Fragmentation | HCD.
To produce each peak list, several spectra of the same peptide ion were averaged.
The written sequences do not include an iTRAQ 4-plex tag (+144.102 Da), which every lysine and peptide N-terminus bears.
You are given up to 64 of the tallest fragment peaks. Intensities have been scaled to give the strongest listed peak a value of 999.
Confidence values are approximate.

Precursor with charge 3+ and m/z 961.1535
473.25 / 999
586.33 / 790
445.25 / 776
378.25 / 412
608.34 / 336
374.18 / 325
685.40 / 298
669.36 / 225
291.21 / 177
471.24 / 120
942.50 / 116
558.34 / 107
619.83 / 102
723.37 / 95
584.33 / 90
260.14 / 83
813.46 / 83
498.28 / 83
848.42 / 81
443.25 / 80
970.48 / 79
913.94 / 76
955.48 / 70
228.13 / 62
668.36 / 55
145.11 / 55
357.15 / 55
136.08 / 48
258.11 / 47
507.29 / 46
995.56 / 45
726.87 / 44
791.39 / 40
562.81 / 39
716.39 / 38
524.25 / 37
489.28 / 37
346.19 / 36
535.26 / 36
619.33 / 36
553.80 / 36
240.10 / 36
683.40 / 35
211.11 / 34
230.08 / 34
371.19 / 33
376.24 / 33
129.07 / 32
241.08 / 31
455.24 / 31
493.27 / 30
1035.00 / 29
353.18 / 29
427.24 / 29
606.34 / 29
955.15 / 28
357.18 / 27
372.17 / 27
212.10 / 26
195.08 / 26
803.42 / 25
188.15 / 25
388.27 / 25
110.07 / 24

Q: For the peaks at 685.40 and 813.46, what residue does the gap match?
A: The spacing comes out at 128.06. That corresponds to glutamine (Q), residue mass 128.06.

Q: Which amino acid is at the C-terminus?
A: Residue: lysine (K).

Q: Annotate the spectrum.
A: y1 +K (291.21); y2 +S (378.25); y3 +E (507.29); y4 +T (608.34); y5 +D (723.37); y6 +K (995.56); y6 2+ (498.28); y7 2+ +E (562.81); y8 2+ +N (619.83); y9 2+ +V (669.36); y10 2+ +D (726.87); y11 2+ +E (791.39); y12 2+ +N (848.42); y13 2+ +M (913.94); y14 2+ +I (970.48); y15 2+ +E (1035.00); b1 +D (260.14); b2 +N (374.18); b3 +V (473.25); b4 +I (586.33); b5 +V (685.40); b6 +Q (813.46); b7 +E (942.50); y3-H2O (489.28); y5-H2O 2+ (353.18); y7-H2O 2+ (553.80); b2-NH3 (357.15); b3-H2O (455.24); a2 (346.19); a3 (445.25); a4 (558.34); prec-H2O 3+ (955.15); prec-NH3 3+ (955.48); int(VQ) (228.13); int(QE-H2O) (240.10); int(QE) (258.11); int(VQE) (357.18); int(QEI) (371.19); intact tag (145.11)

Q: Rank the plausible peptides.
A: DNVIVQEIMNEDVNEKDTESK
Reliability: 0.99